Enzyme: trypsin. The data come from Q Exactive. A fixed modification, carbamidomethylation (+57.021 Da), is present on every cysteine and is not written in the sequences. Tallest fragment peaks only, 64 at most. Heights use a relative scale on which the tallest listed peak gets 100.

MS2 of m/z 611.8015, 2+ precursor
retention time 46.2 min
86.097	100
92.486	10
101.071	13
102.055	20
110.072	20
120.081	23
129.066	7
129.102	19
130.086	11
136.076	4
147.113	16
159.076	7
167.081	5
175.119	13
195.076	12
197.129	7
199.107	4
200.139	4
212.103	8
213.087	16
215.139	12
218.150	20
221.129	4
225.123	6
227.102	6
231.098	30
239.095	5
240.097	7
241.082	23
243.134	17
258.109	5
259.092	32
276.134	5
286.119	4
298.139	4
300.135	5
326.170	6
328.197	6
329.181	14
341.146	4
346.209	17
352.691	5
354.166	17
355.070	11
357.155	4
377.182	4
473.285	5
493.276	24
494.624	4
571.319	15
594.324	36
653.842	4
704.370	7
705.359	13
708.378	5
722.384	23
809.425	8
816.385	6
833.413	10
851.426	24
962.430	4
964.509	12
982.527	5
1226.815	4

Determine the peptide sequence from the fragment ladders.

The precursor ion at m/z 611.8015 carries charge 2+, so its neutral mass is 1221.588 Da.

y ladder, read from the C-terminal end, beginning with water plus a proton (19.018):
y1 147.113: +128.095 = K
y2 218.150: +71.037 = A
y3 346.209: +128.059 = Q
y4 493.276: +147.067 = F
y5 594.324: +101.048 = T
y6 722.384: +128.060 = Q
y7 851.426: +129.042 = E
y8 964.509: +113.083 = L/I
Going from the last y ion to the whole peptide (MH+): 258.09 = a gap consistent with E + E

So far the sequence reads {258.09}LEQTFQAK, with masses in place of the unread parts. L stands for leucine or isoleucine, which have the same mass.

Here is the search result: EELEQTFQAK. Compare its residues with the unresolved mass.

258.09: EE, 258.085 by calculation
The whole peptide comes to 1221.588 Da, against 1221.588 measured.

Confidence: 0.99
Assigned peaks:
86.097 → immonium L/I
101.071 → immonium Q
102.055 → a1
120.081 → immonium F
129.102 → y1-H2O
130.086 → y1-NH3
147.113 → y1
200.139 → y2-H2O
215.139 → internal-EL-CO
218.150 → y2
225.123 → internal-EL-H2O
231.098 → a2
240.097 → internal-EQ-H2O
241.082 → b2-H2O
243.134 → internal-EL
258.109 → internal-EQ
259.092 → b2
276.134 → internal-FQ
328.197 → y3-H2O
329.181 → y3-NH3
346.209 → y3
352.691 → y6-H2O++
354.166 → b3-H2O
377.182 → internal-QTF
493.276 → y4
594.324 → y5
704.370 → y6-H2O
705.359 → y6-NH3
722.384 → y6
833.413 → y7-H2O
851.426 → y7
964.509 → y8